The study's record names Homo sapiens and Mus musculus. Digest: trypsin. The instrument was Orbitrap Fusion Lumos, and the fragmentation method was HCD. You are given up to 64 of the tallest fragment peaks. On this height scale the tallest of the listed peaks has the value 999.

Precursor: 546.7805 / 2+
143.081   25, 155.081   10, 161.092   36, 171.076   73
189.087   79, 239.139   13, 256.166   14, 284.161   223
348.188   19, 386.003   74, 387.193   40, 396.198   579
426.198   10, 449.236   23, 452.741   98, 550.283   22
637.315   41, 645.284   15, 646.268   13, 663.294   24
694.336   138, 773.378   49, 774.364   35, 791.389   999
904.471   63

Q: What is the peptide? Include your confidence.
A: STLPGSTTSNK
Confidence: 0.99

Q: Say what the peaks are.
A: 155.081 internal-PG, 161.092 a2, 171.076 b2-H2O, 189.087 b2, 284.161 b3-H2O, 348.188 y3, 387.193 y8-H2O(2+), 396.198 y8(2+), 449.236 y4, 452.741 y9(2+), 550.283 y5, 637.315 y6, 694.336 y7, 773.378 y8-H2O, 774.364 y8-NH3, 791.389 y8, 904.471 y9

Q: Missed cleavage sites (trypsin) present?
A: Zero.

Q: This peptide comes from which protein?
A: Trinucleotide repeat-containing gene 6B protein (TNRC6B, Q9UPQ9, Homo sapiens), residues 229 to 239.